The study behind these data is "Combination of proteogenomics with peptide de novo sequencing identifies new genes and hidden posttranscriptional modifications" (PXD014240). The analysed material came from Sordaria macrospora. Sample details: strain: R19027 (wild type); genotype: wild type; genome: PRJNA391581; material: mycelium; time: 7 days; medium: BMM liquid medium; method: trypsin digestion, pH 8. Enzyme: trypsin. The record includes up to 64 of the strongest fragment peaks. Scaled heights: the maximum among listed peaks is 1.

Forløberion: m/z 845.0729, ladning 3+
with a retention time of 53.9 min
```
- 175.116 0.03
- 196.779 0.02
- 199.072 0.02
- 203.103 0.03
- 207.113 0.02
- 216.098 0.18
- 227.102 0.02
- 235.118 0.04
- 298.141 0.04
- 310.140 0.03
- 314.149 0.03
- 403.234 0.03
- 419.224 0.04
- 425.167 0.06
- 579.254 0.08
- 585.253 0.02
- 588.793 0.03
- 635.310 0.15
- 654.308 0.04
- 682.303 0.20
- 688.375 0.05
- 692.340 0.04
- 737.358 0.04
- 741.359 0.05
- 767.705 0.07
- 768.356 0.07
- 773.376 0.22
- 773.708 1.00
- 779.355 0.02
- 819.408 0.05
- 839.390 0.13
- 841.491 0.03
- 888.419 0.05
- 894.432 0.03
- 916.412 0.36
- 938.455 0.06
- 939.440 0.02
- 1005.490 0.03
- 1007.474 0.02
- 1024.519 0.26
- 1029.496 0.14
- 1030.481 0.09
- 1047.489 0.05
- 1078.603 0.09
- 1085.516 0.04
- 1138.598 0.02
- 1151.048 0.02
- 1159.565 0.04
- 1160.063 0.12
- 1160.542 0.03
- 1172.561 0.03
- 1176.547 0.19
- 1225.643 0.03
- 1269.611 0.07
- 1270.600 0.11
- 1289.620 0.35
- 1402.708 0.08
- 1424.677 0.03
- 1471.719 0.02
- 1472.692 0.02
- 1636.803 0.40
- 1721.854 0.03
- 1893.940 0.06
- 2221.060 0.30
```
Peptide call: TNPPDDTGVPHILEH(ox)TTLC(cam)GSQK
Certainty: 0.90
Close rivals: n/a
Molecular formula: C106H169N31O39S
Monoisotopic mass: 2532.1915 Da
Mass error: +2.1 ppm
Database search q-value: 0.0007
Protein's organism: Sordaria macrospora
Measured neutral mass: 2532.197 Da
Residues the ladder does not order: T1-N2, P4-D6, T7-V9, P10-H11, G20-K23
Peak assignments: b2-NH3 at 199.072; b2 at 216.098; int(PPD) at 310.140; y4 at 419.224; int(PPDD) at 425.167; y5 at 579.254; int(PDDTGV) at 585.253; y6 at 692.340; y21 3+ at 773.376; p-NH3 3+ at 839.390; y8 at 894.432; y17-H2O 2+ at 938.455; y9-H2O at 1029.496; y9-NH3 at 1030.481; y9 at 1047.489; y21-NH3 2+ at 1151.048; y21 2+ at 1159.565; y10 at 1176.547; y11 at 1289.620; y12 at 1402.708; y14 at 1636.803; y17 at 1893.940; y20 at 2221.060